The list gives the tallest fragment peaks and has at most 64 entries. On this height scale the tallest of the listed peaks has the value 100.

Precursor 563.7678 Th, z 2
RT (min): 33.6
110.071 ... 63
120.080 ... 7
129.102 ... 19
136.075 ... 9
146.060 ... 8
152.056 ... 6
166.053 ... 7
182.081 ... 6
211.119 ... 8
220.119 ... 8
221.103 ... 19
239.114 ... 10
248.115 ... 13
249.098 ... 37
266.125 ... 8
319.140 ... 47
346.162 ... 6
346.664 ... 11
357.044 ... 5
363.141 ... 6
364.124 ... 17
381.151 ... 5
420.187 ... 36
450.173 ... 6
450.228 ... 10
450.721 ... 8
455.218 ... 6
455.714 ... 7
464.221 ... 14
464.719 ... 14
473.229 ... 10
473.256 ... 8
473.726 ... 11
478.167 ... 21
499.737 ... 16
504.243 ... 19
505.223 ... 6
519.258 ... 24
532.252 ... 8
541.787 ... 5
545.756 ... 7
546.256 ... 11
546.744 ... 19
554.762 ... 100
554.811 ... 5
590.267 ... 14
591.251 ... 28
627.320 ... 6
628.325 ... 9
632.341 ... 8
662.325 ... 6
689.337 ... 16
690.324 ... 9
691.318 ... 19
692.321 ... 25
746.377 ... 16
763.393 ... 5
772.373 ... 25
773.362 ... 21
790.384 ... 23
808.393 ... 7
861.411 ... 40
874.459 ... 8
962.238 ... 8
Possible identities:
* QHDNIVTHY (0.99)
Chemical formula: C49H71N15O16
Backbone bonds with an ion: 8 of 8
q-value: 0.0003
Protein match: General vesicular transport factor p115 (USO1, O60763)
Protein positions: 647-655
Observed mass: 1125.521 Da
Fragment annotation: 110.07 [immonium H] | 136.08 [immonium Y] | 182.08 [y1+] | 211.12 [internal TH-CO] | 221.10 [internal TH-H2O] | 239.11 [internal TH] | 248.12 [b2-H2O+] | 249.10 [b2-NH3+] | 266.13 [b2+] | 319.14 [y2+] | 363.14 [b3-H2O+] | 364.12 [b3-NH3+] | 381.15 [b3+] | 420.19 [y3+] | 464.22 [b8-H2O++] | 464.72 [b8-NH3++] | 473.23 [b8++] | 473.73 [b8++ 13C] | 478.17 [b4-NH3+] | 499.74 [y8++] | 519.26 [y4+] | 554.76 [prec-H2O++] | 590.27 [b5-H2O+] | 591.25 [b5-NH3+] | 632.34 [y5+] | 689.34 [b6-H2O+] | 690.32 [b6-NH3+] | 746.38 [y6+] | 790.38 [b7-H2O+] | 808.39 [b7+] | 861.41 [y7+]

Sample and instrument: Biological source: Homo sapiens. Sample conditions: extract: HLA-I bound peptides (immunoprecipitation). Enzyme: none (no digestion step). MS instrument: Orbitrap Fusion Lumos | fragmentation: HCD.